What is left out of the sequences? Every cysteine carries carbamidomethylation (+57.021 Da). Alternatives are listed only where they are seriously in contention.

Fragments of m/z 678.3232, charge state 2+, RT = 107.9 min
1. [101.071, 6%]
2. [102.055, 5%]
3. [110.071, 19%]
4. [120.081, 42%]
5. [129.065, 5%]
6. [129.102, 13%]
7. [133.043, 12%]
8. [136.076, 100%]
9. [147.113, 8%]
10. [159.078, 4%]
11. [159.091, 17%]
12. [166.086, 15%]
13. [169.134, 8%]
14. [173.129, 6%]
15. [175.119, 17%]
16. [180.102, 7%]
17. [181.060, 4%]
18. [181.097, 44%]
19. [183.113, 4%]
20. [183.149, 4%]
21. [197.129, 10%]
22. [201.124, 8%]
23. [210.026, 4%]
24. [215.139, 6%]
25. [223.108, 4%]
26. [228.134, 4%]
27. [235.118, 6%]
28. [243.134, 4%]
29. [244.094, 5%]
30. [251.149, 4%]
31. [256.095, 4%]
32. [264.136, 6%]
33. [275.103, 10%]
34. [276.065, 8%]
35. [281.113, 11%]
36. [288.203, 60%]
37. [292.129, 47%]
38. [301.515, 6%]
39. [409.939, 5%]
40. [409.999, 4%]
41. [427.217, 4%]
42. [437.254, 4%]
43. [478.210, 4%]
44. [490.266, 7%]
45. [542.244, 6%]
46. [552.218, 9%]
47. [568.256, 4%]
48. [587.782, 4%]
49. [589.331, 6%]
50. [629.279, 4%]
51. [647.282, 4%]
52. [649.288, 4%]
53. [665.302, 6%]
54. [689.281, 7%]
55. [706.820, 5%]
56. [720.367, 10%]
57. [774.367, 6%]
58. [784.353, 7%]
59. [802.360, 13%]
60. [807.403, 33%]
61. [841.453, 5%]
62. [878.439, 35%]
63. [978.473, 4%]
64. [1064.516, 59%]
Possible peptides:
#1 YQWASMVSDIR (0.99)
Mods: none | Elemental formula: C60H90N16O18S | Monoisotopic mass: 1354.6340 Da | Error: -1.6 ppm | Cleavages seen: 8 of 10 | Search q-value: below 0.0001 | Protein: Carboxylesterase type B domain-containing protein (DPMN_074259, A0A9D4BLE6) | Neutral mass: 1354.632 Da | Order not fixed by the main ion series: Y1-Q2, S8-D9
Annotated peaks:
ion	m/z
immonium Q	101.071
immonium Y	136.076
internal-AS	159.078
immonium W	159.091
y1	175.119
a2	264.136
b2-NH3	275.103
y2	288.203
b2	292.129
b3	478.210
y4	490.266
y10-H2O++	587.782
y5	589.331
y6	720.367
y7	807.403
y8	878.439
y9	1064.516

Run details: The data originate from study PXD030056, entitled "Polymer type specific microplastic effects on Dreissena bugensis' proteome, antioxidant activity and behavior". Organism of origin: Dreissena rostriformis bugensis. Digestive gland lysed in urea/thiourea/CHAPS buffer, sonicated, reduced, alkylated and trypsin-digested in solution; nano-LC on PepMap C18 (50 cm) with 170 min gradient; Q Exactive HF-X data-dependent acquisition, top 15. Recorded for this sample: material: digestive gland. The peptides result from digestion with trypsin. Instrument | Q Exactive HF-X.